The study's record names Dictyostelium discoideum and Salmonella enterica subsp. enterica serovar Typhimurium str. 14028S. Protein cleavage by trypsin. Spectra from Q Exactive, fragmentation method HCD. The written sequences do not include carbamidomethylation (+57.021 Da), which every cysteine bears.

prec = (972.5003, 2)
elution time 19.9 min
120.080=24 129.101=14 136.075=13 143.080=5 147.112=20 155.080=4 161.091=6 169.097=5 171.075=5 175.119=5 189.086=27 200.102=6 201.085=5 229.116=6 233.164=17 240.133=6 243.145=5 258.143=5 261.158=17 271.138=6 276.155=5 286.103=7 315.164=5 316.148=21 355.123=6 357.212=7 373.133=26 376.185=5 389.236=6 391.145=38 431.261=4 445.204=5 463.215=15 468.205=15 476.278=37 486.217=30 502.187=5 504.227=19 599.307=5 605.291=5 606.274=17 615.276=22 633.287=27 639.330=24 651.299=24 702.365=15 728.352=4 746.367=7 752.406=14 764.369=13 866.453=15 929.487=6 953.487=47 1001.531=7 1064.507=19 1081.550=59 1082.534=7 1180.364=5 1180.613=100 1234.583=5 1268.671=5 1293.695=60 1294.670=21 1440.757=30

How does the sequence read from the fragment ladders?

Precursor (2+) at m/z 972.5003: neutral mass 1942.986 Da.

y series | from C-terminus | start H2O + H+ (19.018):
y1 147.112: +128.094 = K
y2 276.155: +129.043 = E
y3 389.236: +113.081 = L/I
y4 476.278: +87.042 = S
y5 639.330: +163.052 = Y
y6 752.406: +113.076 = L/I
y7 866.453: +114.047 = N
y8 953.487: +87.034 = S
y9 1081.550: +128.063 = Q
y10 1180.613: +99.063 = V
y11 1293.695: +113.082 = L/I
y12 1440.757: +147.062 = F
Last y ion to MH+: 503.24 = a gap, left open

Stepping through the b ions from the N-terminus, beginning from a proton (1.007):
b2 189.086: +188.079 = a gap that fits G + M, or S + T (order open)
b4 391.145: +202.059 = a gap that fits A + M, or D + S (order open)
b5 504.227: +113.082 = L/I
b6 651.299: +147.072 = F
b7 764.369: +113.070 = L/I

That gives <gap 188.079><gap 202.059>LFLVQSNLYSLEK; these steps do not settle the rest. Read L as L or I.

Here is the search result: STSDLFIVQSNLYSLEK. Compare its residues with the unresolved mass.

188.079 Da is ST, whose residues add up to 188.080.
202.059 Da is SD, whose residues add up to 202.059.
Total: 1942.989 Da calculated, 1942.986 Da from the precursor.

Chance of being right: 99%
What each peak is: y1 at 147.112, y2 at 276.155, y3 at 389.236, y4 at 476.278, y5 at 639.330, y6 at 752.406, y7 at 866.453, y8 at 953.487, y9 at 1081.550, y10 at 1180.613, y11 at 1293.695, y12 at 1440.757, b2 at 189.086, b4 at 391.145, b5 at 504.227, b6 at 651.299, b7 at 764.369, y1-H2O at 129.101, y2-H2O at 258.143, y9-NH3 at 1064.507, b2-H2O at 171.075, b4-H2O at 373.133, b5-H2O at 486.217, b6-H2O at 633.287, b7-H2O at 746.367, a2 at 161.091, int. DL at 229.116, int. LF-CO at 233.164, int. LF at 261.158, int. VQS at 315.164, int. SDL at 316.148, int. DLF at 376.185, int. SDLF at 463.215, F immonium at 120.080, Y immonium at 136.075